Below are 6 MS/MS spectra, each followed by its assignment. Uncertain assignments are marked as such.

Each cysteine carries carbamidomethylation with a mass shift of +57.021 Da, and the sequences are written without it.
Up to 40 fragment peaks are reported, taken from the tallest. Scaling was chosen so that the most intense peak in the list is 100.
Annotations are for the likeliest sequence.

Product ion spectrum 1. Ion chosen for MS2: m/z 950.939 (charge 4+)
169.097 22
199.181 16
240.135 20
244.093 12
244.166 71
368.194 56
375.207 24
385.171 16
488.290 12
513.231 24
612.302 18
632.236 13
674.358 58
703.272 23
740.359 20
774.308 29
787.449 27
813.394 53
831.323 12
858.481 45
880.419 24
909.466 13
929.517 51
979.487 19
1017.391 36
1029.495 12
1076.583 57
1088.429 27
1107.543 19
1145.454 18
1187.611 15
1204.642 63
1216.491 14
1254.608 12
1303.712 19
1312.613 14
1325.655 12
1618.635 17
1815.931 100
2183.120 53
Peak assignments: y2 = 244.17; y3 = 375.21; y4 = 488.29; y6 = 674.36; y7 = 787.45; y8 = 858.48; y9 = 929.52; y10 = 1076.58; y11 = 1204.64; y12 = 1303.71; y17 = 1815.93; y21 = 2183.12; b7 = 632.24; b8 = 703.27; b9 = 774.31; b10 = 831.32; b12 = 1017.39; b13 = 1088.43; b14 = 1145.45; b15 = 1216.49; b19 = 1618.64; y11-NH3 = 1187.61; int. PA = 169.10; int. PAA = 240.14; int. DQ = 244.09; int. PAAQ = 368.19; int. SAEP = 385.17; int. PATDQ = 513.23; int. PATDQV = 612.30
First choice: AMAGGDEAAGGEAGADSAEPAAQPATDQVQFAALGELMPK, 99%
Share of listed intensity explained: 82%
Source protein: Fatty acid synthase (LOC113498344, A0A7E5W0P0)
Protein's organism: Trichoplusia ni

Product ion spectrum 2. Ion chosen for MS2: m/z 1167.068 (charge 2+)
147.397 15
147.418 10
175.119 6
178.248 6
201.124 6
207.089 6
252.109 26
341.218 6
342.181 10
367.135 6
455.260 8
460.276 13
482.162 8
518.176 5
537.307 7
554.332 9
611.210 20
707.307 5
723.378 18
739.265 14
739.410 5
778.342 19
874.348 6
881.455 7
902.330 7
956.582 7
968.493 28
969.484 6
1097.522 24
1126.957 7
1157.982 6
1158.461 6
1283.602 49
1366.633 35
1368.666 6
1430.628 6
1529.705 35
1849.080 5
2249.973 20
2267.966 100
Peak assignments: none
First choice: unassigned

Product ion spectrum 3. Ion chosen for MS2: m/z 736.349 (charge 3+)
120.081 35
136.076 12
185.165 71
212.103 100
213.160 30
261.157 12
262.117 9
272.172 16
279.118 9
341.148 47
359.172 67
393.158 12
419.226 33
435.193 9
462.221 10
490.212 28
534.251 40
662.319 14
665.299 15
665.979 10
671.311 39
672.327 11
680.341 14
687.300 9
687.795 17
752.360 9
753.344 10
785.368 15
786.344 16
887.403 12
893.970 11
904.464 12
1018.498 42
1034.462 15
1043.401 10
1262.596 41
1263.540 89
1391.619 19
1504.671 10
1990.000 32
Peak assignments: none
First choice: no reliable match

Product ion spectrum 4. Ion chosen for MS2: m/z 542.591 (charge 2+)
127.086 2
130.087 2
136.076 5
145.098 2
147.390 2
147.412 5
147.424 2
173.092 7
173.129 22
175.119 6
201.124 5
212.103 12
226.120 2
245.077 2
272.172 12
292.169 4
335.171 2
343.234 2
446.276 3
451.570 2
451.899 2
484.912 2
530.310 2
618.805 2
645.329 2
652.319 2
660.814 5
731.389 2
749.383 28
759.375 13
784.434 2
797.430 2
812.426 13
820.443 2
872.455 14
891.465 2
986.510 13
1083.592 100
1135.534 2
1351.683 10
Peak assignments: none
First choice: no peptide assigned

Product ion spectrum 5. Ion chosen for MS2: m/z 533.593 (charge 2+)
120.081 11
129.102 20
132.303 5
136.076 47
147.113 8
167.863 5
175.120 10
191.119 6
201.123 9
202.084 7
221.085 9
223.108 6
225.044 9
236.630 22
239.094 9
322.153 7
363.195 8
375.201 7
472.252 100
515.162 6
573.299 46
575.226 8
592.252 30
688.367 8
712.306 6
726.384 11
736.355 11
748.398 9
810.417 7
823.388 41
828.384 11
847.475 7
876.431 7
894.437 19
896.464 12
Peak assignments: none
First choice: no peptide assigned

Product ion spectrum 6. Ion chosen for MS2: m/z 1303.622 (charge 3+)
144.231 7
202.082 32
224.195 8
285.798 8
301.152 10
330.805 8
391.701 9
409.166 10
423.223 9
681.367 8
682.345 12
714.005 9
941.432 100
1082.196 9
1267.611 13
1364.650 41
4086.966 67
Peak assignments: y8 = 941.43; b2 = 202.08; b3 = 301.15; int. PPEV = 423.22
First choice: SNVATEITSQTELSSLPIETSDQNPPEVPENTTHDK, 60%

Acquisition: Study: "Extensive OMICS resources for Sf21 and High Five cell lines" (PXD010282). Species listed for the study: Spodoptera frugiperda and Trichoplusia ni. The protease used was trypsin. These are deconvoluted peaks, so an ion of higher charge, the precursor included, can appear at its 1+ m/z.